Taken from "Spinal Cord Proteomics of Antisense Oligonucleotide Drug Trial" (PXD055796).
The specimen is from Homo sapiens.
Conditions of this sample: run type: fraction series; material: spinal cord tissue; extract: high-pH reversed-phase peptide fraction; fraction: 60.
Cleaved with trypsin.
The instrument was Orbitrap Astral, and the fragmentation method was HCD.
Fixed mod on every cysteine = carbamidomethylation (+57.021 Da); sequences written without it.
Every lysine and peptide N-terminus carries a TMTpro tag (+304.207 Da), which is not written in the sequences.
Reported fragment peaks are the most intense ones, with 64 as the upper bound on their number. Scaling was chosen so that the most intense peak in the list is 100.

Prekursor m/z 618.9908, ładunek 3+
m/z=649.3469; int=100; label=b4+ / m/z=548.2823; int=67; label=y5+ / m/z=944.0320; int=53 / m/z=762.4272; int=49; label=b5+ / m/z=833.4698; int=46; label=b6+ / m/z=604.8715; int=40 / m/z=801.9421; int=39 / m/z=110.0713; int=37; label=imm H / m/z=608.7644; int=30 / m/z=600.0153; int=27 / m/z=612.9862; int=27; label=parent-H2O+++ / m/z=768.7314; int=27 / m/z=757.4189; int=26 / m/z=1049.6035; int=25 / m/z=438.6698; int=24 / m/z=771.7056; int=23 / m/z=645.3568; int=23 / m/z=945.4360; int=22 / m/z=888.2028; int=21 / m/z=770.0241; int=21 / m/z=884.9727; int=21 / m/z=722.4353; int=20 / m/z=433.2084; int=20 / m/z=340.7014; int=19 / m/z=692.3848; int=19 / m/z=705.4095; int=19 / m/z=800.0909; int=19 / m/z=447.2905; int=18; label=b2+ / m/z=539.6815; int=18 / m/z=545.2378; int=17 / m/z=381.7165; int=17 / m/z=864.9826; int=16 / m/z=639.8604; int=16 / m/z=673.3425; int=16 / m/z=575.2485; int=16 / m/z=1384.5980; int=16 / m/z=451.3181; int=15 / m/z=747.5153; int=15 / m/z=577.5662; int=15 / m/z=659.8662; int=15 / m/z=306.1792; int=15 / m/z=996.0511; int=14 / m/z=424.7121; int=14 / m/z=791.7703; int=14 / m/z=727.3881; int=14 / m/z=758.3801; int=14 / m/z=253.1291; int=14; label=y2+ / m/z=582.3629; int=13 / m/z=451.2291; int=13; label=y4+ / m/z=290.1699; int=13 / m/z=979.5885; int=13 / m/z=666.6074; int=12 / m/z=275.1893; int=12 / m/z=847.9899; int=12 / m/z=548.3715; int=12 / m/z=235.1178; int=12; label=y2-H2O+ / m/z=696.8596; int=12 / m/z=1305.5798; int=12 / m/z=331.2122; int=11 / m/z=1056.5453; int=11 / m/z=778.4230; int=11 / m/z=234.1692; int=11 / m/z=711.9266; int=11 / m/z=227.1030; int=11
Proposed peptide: AASDIAMTELPPTHP (almost certain)
Mods: only the fixed ones
Theoretical neutral mass: 1853.9518 Da
Explained intensity: 28%
Protein: 14-3-3 protein epsilon (YWHAE, P62258)
Protein's organism: Homo sapiens
Order taken from the database: A1-A2, S3-D4, M7-L10, P12-T13, H14-P15